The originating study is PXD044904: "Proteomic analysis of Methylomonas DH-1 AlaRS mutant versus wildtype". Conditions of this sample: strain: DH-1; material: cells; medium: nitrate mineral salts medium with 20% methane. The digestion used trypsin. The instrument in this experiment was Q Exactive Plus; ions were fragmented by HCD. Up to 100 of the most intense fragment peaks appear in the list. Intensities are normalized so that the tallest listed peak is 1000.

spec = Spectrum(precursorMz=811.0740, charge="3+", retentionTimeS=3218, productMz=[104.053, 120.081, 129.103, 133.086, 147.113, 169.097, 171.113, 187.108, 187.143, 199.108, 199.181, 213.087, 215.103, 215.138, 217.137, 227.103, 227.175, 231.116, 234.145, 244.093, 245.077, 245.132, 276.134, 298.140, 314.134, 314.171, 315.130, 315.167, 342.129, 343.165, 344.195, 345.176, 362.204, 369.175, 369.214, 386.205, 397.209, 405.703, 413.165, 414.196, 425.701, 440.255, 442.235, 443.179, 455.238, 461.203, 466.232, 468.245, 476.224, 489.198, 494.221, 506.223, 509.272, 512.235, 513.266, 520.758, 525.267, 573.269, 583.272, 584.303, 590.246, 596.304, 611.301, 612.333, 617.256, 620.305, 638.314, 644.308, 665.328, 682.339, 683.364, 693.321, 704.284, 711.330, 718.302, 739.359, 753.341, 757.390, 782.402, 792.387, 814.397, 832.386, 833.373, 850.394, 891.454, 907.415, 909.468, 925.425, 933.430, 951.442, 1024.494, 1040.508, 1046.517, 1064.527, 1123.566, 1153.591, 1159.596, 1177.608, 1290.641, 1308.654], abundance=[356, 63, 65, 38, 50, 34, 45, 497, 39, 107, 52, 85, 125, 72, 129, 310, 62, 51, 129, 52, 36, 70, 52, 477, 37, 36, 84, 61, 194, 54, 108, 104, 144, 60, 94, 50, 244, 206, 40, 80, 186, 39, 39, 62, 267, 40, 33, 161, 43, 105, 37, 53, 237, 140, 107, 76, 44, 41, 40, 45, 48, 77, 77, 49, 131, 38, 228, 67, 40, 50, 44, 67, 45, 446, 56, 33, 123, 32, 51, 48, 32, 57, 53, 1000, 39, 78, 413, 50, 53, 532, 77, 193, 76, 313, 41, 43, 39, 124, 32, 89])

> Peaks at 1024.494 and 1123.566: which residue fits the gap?
With a residue mass of 99.068, valine (V) matches the gap of 99.072.

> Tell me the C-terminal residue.
K (lysine).

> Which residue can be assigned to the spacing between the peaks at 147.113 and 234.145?
The separation is 87.032, consistent with serine (S) at residue mass 87.032.

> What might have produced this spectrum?
1. DVPEAVAGADVVMILTPDEFQSK, probability 99%

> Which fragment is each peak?
- 147.113: y(1)
- 234.145: y(2)
- 362.204: y(3)
- 509.272: y(4)
- 638.314: y(5)
- 753.341: y(6)
- 850.394: y(7)
- 425.701: y(7)++
- 951.442: y(8)
- 476.224: y(8)++
- 1064.527: y(9)
- 1177.608: y(10)
- 1308.654: y(11)
- 215.103: b(2)
- 512.235: b(5)
- 611.301: b(6)
- 682.339: b(7)
- 739.359: b(8)
- 925.425: b(10)
- 1024.494: b(11)
- 1123.566: b(12)
- 129.103: y(1)-H2O
- 344.195: y(3)-H2O
- 345.176: y(3)-NH3
- 620.305: y(5)-H2O
- 832.386: y(7)-H2O
- 833.373: y(7)-NH3
- 933.430: y(8)-H2O
- 1046.517: y(9)-H2O
- 1159.596: y(10)-H2O
- 1290.641: y(11)-H2O
- 494.221: b(5)-H2O
- 792.387: b(9)-H2O
- 907.415: b(10)-H2O
- 187.108: a(2)
- 171.113: internal AV
- 187.143: internal LT-CO
- 199.108: internal TP
- 199.181: internal IL-CO
- 213.087: internal PD
- 215.138: internal LT
- 217.137: internal MI-CO
- 227.103: internal PE
- 227.175: internal IL
- 231.116: internal VM
- 244.093: internal GAD
- 245.077: internal DE
- 245.132: internal MI
- 276.134: internal FQ
- 298.140: internal PEA
- 314.134: internal TPD
- 314.171: internal DVV
- 315.130: internal AGAD
- 342.129: internal PDE
- 397.209: internal VPEA
- 443.179: internal TPDE
- 468.245: internal PEAVA
- 489.198: internal PDEF
- 525.267: internal PEAVAG
- 617.256: internal PDEFQ
- 704.284: internal PDEFQS
- 104.053: immonium M
- 120.081: immonium F

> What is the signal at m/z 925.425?
Assignment for m/z 925.425: b(10), i.e. the first 10 residues (DVPEAVAGAD), charge 1+.

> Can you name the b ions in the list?
b2, b5, b6, b7, b8, b10, b11 and b12.